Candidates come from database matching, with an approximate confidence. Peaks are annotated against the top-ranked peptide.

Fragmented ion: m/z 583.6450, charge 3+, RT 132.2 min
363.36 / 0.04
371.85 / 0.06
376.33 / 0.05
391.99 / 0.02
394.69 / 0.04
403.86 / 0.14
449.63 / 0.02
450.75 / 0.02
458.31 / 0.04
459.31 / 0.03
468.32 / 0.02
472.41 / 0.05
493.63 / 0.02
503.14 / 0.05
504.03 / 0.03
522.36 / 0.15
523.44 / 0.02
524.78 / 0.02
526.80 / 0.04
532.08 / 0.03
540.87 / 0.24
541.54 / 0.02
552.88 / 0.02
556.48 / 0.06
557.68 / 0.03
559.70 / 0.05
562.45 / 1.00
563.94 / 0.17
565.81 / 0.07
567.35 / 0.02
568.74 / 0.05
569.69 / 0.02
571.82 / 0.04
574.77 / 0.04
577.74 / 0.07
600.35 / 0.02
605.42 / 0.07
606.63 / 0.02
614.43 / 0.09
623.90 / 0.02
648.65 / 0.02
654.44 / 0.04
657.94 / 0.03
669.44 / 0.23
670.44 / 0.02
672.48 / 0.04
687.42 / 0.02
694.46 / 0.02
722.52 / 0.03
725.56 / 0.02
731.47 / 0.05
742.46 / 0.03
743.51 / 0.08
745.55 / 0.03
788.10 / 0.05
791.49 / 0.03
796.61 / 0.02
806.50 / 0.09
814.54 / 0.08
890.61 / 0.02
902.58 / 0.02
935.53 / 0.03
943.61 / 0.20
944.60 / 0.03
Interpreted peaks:
522.36,y4
669.44,y5
806.50,y6
403.86,y6++
935.53,y7
468.32,y7++
472.41,b2
672.48,b4
743.51,b5
814.54,b6
943.61,b7
540.87,b8++
614.43,b9++
657.94,b10++
731.47,b11++
654.44,b4-H2O
725.56,b5-H2O
523.44,y4 iso1
670.44,y5 iso1
944.60,b7 iso1
Sequences that fit:
1. [TMT6plex]-EILSAAEHFSM[Oxidation]IR	50%
2. [TMT6plex]-EIISAAEHFSM[Oxidation]IR	50%
Neutral mass: 1747.913 Da

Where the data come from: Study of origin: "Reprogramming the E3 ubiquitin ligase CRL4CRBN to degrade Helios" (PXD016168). organism=Homo sapiens. The study develops small-molecule molecular glues that reprogram the CRL4-CRBN E3 ligase to degrade the Treg transcription factor Helios. Global proteomics in Jurkat cells treated with DMSO (triplicate) or 1 µM of compound ALV1 or ALV2 for 4 hours assesses degradation selectivity, with all conditions multiplexed in one TMT 11-plex pool analysed as 24 fractions. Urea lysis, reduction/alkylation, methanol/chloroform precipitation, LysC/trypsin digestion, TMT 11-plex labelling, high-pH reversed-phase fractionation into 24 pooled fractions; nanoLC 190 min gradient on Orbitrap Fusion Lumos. Experimental condition: run type: fraction series; strain: Jurkat; material: cells; health: T-cell acute lymphoblastic leukemia cell line; time: 4 hours; tmt channels: vehicle (DMSO) x3, ALV1 1 µM, ALV2 1 µM; fraction: 21. Enzymatic digestion was performed using trypsin. The mass spectrometer used was Orbitrap Fusion Lumos, with CID as the fragmentation method. The fragment scans are low resolution (about ±0.5 m/z).